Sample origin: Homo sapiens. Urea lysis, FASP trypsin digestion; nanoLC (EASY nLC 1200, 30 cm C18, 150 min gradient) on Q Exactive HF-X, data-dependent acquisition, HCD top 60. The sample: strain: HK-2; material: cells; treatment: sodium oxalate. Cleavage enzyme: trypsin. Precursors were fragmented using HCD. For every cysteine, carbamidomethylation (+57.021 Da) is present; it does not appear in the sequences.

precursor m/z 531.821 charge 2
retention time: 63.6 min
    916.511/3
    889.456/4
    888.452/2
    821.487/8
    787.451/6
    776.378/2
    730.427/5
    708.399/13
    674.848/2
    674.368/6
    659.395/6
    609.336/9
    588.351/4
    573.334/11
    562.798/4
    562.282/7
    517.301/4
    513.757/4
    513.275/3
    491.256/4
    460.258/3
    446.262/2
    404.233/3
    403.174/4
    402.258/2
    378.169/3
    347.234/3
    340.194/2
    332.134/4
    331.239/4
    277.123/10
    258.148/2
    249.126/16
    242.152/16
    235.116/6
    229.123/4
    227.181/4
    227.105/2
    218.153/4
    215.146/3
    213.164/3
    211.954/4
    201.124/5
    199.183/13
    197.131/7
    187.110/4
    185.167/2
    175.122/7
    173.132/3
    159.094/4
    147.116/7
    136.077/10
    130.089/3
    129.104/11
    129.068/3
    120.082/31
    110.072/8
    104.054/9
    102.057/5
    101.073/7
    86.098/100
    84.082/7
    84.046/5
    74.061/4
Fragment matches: y(1) 147.12, y(2) 218.15, y(3) 331.24, y(4) 446.26, y(5) 609.34, y(6) 708.40, y(7) 821.49, b(2) 129.07, b(3) 242.15, b(9) 916.51, y(1)-H2O 129.10, y(1)-NH3 130.09, y(2)-NH3 201.12, a(2) 101.07, int(LV-CO) 185.17, int(LL-CO) 199.18, int(LV) 213.16, int(LL) 227.18, int(DI) 229.12, int(VYD) 378.17, int(LVYD) 491.26, K-NH3 immonium 84.08, L/I immonium 86.10, Y immonium 136.08
Proposed peptides:
1) GALLVYDIAK, 99%
Molecular formula: C50H83N11O14
Explained intensity: 53%
Backbone bonds with an ion: 8 of 9
Measured neutral mass: 1061.627 Da
Termini: one end was not made by the enzyme